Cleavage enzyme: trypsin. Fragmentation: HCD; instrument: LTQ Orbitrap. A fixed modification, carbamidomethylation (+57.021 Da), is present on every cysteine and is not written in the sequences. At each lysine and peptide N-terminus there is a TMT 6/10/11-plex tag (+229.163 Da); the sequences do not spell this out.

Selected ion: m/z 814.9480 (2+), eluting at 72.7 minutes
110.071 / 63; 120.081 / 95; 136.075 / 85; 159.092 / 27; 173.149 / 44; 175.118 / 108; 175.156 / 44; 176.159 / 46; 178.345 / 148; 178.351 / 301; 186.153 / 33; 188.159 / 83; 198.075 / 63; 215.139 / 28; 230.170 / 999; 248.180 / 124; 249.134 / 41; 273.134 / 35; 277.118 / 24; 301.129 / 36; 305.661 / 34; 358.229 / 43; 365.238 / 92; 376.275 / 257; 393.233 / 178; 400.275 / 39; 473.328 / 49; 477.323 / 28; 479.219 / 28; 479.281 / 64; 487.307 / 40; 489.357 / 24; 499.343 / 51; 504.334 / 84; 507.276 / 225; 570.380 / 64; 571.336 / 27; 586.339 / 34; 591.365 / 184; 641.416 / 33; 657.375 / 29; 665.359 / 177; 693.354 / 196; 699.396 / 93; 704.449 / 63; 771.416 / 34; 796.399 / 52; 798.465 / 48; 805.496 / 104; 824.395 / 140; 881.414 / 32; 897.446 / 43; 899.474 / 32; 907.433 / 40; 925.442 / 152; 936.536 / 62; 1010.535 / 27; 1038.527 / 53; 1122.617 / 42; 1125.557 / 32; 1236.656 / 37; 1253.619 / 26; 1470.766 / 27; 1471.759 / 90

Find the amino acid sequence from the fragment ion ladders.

For precursor m/z 814.9480 and charge 2+: neutral mass 1627.881 Da.

y series, reading in from the C-terminus, initial value water plus a proton (19.018):
y1 376.275: +357.257 = K(+229.16)
y2 504.334: +128.059 = Q
y3 591.365: +87.031 = S
y4 704.449: +113.084 = L/I
y5 805.496: +101.047 = T
y6 936.536: +131.040 = M
y7 1122.617: +186.081 = W
y8 1236.656: +114.039 = N
End of the y ladder to MH+: 392.23 = Y with the terminal +229.16

b ladder as read from the N-terminus, with a proton (1.007) as the base:
b1 393.233: +392.226 = Y with the terminal +229.16
b2 507.276: +114.043 = N
b3 693.354: +186.078 = W
b4 824.395: +131.041 = M
b5 925.442: +101.047 = T
b6 1038.527: +113.085 = L/I
b7 1125.557: +87.030 = S
b8 1253.619: +128.062 = Q
The gap from the last b ion to the whole peptide (MH+, less water) is 357.26, which corresponds to K(+229.16)

We match the spectrum to YNWMTLSQK, calculated mass 1627.880 Da. Note that the steps do not separate L from I.

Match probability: 99%
Assignments: [(376.275, "y1 +K"), (504.334, "y2 +Q"), (591.365, "y3 +S"), (704.449, "y4 +L"), (805.496, "y5 +T"), (936.536, "y6 +M"), (1122.617, "y7 +W"), (1236.656, "y8 +N"), (393.233, "b1 +Y"), (507.276, "b2 +N"), (693.354, "b3 +W"), (824.395, "b4 +M"), (925.442, "b5 +T"), (1038.527, "b6 +L"), (1125.557, "b7 +S"), (1253.619, "b8 +Q"), (487.307, "y2-NH3"), (907.433, "b5-H2O"), (365.238, "a1"), (479.281, "a2"), (665.359, "a3"), (796.399, "a4"), (897.446, "a5"), (1010.535, "a6"), (215.139, "int TL"), (273.134, "int NW-CO"), (301.129, "int NW"), (136.075, "immonium Y"), (159.092, "immonium W"), (230.170, "tag ion")]